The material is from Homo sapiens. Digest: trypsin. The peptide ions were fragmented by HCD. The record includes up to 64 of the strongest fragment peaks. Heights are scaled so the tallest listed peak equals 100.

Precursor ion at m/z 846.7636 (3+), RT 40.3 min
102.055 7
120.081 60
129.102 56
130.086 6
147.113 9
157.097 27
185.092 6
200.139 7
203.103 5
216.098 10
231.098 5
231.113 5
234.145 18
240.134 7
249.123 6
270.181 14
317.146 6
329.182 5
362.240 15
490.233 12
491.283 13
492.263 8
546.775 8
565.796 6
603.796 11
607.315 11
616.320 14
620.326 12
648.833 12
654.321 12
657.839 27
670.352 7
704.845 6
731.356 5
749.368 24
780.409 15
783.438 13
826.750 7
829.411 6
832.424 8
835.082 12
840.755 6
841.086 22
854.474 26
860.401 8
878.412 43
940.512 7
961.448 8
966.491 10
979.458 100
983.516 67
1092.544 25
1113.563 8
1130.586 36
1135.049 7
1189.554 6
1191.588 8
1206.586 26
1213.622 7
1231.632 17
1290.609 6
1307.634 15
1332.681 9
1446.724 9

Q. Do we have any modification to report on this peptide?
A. Yes, the peptide carries carbamylation on the N-terminus.

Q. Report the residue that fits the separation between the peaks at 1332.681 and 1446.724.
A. A gap of 114.043 fits asparagine (N), residue mass 114.043.

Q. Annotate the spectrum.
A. 147.11 (y1), 234.15 (y2), 362.24 (y3), 491.28 (y4), 620.33 (y5), 749.37 (y6), 878.41 (y7), 979.46 (y8), 490.23 (y8++), 1092.54 (y9), 546.78 (y9++), 1206.59 (y10), 603.80 (y10++), 1307.63 (y11), 654.32 (y11++), 704.85 (y12++), 1135.05 (y19++), 1191.59 (y20++), 157.10 (b1), 270.18 (b2), 670.35 (b5), 783.44 (b6), 854.47 (b7), 983.52 (b8), 492.26 (b8++), 1130.59 (b9), 565.80 (b9++), 1231.63 (b10), 616.32 (b10++), 1332.68 (b11), 1446.72 (b12), 780.41 (b13++), 130.09 (y1-NH3), 731.36 (y6-H2O), 860.40 (y7-H2O), 961.45 (y8-H2O), 1189.55 (y10-NH3), 1290.61 (y11-NH3), 966.49 (b8-NH3), 1113.56 (b9-NH3), 1213.62 (b10-H2O), 607.32 (b10-H2O++), 657.84 (b11-H2O++), 129.10 (a1), 840.76 (p-H2O+++), 841.09 (p-NH3+++), 185.09 (TT-H2O internal), 203.10 (TT internal), 216.10 (TN internal), 231.10 (TE internal), 231.11 (FT-H2O internal), 249.12 (FT internal), 317.15 (TTN internal), 329.18 (TNL internal), 102.06 (immonium E), 120.08 (immonium F)

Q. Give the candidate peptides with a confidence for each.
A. [Carbamyl]-LLEDRIAEFTTNLTEEEEKSK (confidence 99%)

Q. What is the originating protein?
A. Myosin-9 (MYH9, P35579), residues 996 to 1016.